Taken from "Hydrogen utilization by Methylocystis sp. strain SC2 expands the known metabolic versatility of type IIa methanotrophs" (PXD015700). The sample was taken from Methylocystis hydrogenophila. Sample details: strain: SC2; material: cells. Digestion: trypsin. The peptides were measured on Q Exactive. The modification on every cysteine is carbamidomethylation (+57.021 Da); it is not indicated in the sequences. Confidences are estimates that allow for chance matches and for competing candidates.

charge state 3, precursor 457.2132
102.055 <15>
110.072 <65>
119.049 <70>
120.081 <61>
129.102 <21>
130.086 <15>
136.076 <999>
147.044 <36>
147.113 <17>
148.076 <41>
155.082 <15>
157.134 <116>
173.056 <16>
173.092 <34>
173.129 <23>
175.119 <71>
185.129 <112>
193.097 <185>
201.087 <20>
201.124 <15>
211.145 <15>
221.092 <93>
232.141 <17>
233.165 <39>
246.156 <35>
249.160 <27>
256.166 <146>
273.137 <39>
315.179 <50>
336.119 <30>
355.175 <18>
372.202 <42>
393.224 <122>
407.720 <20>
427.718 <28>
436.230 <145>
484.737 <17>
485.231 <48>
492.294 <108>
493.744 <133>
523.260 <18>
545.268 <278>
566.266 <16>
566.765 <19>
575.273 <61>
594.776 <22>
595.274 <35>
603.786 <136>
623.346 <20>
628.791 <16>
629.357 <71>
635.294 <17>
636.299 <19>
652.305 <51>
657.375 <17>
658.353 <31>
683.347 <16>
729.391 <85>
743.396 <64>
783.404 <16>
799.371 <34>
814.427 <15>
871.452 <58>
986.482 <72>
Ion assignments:
- 175.12: y1
- 246.16: y2
- 393.22: y3
- 492.29: y4
- 629.36: y5
- 315.18: y5++
- 743.40: y6
- 372.20: y6++
- 814.43: y7
- 407.72: y7++
- 871.45: y8
- 436.23: y8++
- 986.48: y9
- 493.74: y9++
- 575.27: y10++
- 603.79: y11++
- 221.09: b2
- 427.72: y8-NH3++
- 484.74: y9-H2O++
- 485.23: y9-NH3++
- 566.27: y10-H2O++
- 566.77: y10-NH3++
- 594.78: y11-H2O++
- 595.27: y11-NH3++
- 193.10: a2
- 173.06: DG internal
- 336.12: GYD internal
- 110.07: immonium H
- 120.08: immonium F
- 136.08: immonium Y
Peptide call: YGYDGANHVFAR
Confidence: confident
Chemical formula: C62H84N18O18 | Monoisotopic mass: 1368.6211 Da | Precursor error: -2.4 ppm | Bond coverage: 11 of 11 | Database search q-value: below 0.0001 | Residues the ladder does not order: none